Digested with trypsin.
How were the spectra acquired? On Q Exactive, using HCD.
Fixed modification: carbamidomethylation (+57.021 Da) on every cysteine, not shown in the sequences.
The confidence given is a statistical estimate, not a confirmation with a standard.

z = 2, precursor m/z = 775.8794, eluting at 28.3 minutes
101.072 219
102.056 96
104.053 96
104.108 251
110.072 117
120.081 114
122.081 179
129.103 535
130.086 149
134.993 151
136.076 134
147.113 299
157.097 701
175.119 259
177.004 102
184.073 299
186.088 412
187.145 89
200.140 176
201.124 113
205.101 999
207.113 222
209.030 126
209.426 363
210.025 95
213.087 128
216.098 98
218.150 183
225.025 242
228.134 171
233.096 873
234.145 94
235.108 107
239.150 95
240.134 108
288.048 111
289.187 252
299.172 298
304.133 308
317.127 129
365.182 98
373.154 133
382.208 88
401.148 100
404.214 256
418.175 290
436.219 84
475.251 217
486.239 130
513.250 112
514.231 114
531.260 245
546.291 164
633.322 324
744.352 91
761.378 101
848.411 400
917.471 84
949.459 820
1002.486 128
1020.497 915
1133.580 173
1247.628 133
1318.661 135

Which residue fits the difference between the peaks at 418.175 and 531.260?
The gap is 113.085, which matches leucine or isoleucine (L/I), residue mass 113.084.

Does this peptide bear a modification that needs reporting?
No, there is none to report.

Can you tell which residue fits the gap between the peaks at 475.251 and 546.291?
The observed gap, 71.040, agrees with the residue mass of alanine (A), 71.037.

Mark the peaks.
y1 147.113; y2 218.150; y3 289.187; y4 404.214; y5 475.251; y6 546.291; y7 633.322; y8 761.378; y9 848.411; y10 949.459; y11 1020.497; y12 1133.580; y13 1247.628; y14 1318.661; b2 233.096; b3 304.133; b4 418.175; b5 531.260; y1-H2O 129.103; y1-NH3 130.086; y2-H2O 200.140; y2-NH3 201.124; y8-NH3 744.352; y11-H2O 1002.486; b4-NH3 401.148; b5-H2O 513.250; b5-NH3 514.231; a2 205.101; int(AN) 186.088; int(SQ) 216.098; int(NL) 228.134; int(ANL) 299.172; int(MAN) 317.127; imm(Q) 101.072; imm(M) 104.053

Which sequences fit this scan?
TMANLATSQSAADAAK 99%

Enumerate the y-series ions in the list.
y1, y2, y3, y4, y5, y6, y7, y8, y9, y10, y11, y12, y13 and y14.

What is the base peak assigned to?
The signal at m/z 205.101 is annotated a2: the first 2 residues (TM), charge 1+, minus CO.

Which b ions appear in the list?
b2, b3, b4 and b5.